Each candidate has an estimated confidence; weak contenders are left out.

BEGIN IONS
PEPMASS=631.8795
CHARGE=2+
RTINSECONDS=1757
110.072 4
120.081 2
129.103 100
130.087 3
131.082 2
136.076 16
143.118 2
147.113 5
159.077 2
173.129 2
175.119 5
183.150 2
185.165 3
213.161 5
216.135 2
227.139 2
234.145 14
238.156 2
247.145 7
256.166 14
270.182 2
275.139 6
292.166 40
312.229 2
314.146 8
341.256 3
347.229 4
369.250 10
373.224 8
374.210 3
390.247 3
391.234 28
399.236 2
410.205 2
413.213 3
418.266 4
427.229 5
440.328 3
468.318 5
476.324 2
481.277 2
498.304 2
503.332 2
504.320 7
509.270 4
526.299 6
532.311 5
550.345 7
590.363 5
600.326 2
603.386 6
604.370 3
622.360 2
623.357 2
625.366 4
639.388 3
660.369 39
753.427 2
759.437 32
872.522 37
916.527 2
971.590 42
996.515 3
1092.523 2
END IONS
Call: YKVLVGANAISK
Match confidence: 99%
Modified residues: none | Formula: C58H99N15O16 | Intensity explained: 80% | Bond coverage: 10 of 11 | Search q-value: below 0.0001 | Precursor neutral mass: 1261.744 Da | Order not shown by the fragments: G6-A7
Marked peaks: 147.113 -> y1 +K, 234.145 -> y2 +S, 347.229 -> y3 +I, 418.266 -> y4 +A, 532.311 -> y5 +N, 660.369 -> y7 +GA, 759.437 -> y8 +V, 872.522 -> y9 +L, 971.590 -> y10 +V, 550.345 -> y11++ +K, 292.166 -> b2 +YK, 391.234 -> b3 +V, 504.320 -> b4 +L, 603.386 -> b5 +V, 916.527 -> b9, 129.103 -> y1-H2O, 130.087 -> y1-NH3, 216.135 -> y2-H2O, 275.139 -> b2-NH3, 373.224 -> b3-H2O, 374.210 -> b3-NH3, 476.324 -> a4, 185.165 -> int VL-CO, 213.161 -> int VL, 270.182 -> int LVG, 312.229 -> int VLV, 314.146 -> int GANA, 341.256 -> int KVL, 369.250 -> int VLVG, 136.076 -> Imm-Y

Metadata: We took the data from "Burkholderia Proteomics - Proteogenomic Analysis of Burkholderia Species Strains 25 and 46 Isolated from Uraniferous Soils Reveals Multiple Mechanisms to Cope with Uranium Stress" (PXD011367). The sample material stems from Burkholderia sp. H5.7(2011). Sample conditions: strain: SRS-46; genome: SAMN08567954; material: cells; treatment: untreated (no uranium); dose: 0 µM uranium; time: 1 day; medium: 4 M medium with 0.04% yeast extract. Cleaved with trypsin. The instrument was Q Exactive.